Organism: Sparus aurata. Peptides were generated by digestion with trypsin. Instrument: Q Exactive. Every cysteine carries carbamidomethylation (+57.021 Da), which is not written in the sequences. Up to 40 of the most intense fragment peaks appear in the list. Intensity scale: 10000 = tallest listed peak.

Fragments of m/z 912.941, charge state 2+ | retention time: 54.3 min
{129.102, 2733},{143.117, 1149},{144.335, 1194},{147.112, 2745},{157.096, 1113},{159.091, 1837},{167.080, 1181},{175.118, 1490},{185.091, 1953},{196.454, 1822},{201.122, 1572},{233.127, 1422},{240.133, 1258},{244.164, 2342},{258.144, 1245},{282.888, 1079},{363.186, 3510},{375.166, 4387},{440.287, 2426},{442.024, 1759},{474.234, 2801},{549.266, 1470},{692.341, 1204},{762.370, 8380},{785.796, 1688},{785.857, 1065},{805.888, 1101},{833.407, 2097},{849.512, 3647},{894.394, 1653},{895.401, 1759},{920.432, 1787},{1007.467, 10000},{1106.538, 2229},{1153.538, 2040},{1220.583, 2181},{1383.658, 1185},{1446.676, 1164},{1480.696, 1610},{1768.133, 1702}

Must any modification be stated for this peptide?
Negative.

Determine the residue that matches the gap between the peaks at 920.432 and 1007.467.
Difference 87.035, in line with serine (S) (residue mass 87.032).

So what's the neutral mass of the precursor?
Neutral mass = 2 × (m/z − 1.00728) = 1823.867 Da.

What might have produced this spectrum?
1. GISSPYNVSSAPGSTTGSR, probability 0.99

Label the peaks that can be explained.
y1 = 175.118, y8 = 762.370, y9 = 833.407, y10 = 920.432, y11 = 1007.467, y12 = 1106.538, y13 = 1220.583, y15 = 1480.696, b3 = 258.144, b3-H2O = 240.133, a2 = 143.117, internal SP-CO = 157.096, internal SP-H2O = 167.080, internal SP = 185.091, internal IS = 201.122, internal PYN = 375.166, internal PYNV = 474.234

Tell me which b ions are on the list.
b3.